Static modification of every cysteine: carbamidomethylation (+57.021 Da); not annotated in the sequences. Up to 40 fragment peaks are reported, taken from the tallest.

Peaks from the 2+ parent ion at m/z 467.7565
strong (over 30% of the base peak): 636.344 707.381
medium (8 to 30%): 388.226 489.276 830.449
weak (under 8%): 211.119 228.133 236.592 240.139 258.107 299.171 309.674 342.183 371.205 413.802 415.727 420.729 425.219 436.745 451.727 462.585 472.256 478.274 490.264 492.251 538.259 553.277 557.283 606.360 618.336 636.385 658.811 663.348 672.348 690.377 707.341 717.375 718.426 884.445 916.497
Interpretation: NLAFTGGVR
Match probability: 0.99
Other candidates: -
Elemental formula: C41H67N13O12
Calculated mass: 933.5032 Da
Error: -5.1 ppm
Intensity explained: 78%
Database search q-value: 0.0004
Cleavage: one end was not made by the enzyme
Ion assignments:
ion	m/z
b(2)	228.13
b(3)	299.17
y(6)-H2O(2+)	309.67
y(4)-NH3	371.21
y(4)	388.23
y(5)	489.28
y(6)-H2O	618.34
y(6)	636.34
y(7)	707.38

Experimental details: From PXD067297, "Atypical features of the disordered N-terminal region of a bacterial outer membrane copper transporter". Sample source (organism): Caulobacter vibrioides NA1000. Sample details: strain: NA1000; medium: PYE. The digesting enzyme was trypsin. The measurements were made on timsTOF Pro.